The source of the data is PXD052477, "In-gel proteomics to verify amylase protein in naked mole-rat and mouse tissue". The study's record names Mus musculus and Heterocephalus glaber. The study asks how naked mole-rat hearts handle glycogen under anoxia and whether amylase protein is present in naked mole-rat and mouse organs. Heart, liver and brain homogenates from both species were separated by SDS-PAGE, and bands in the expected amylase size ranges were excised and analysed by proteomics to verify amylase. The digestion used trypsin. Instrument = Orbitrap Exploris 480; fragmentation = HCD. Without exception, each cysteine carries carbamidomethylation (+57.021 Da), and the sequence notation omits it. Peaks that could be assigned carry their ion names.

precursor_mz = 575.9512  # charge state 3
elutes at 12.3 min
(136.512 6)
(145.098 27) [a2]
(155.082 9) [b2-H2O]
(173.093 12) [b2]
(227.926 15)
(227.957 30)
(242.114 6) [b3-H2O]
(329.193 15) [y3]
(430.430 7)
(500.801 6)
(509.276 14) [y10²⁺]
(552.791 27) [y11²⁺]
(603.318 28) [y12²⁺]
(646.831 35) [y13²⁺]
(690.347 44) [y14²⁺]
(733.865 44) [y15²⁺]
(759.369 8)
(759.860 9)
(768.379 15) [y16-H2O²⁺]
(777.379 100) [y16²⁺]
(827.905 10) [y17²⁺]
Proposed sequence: ATSSSSTSSVSTASRPGR (confidence 99%)
Modified residues: none
Formula: C66H116N24O30
Monoisotopic mass: 1724.8289 Da
Precursor error: +1.7 ppm
Bonds covered: 9 of 17
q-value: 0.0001
Precursor neutral mass: 1724.832 Da
Order not fixed by the main ion series: S9-R15, P16-R18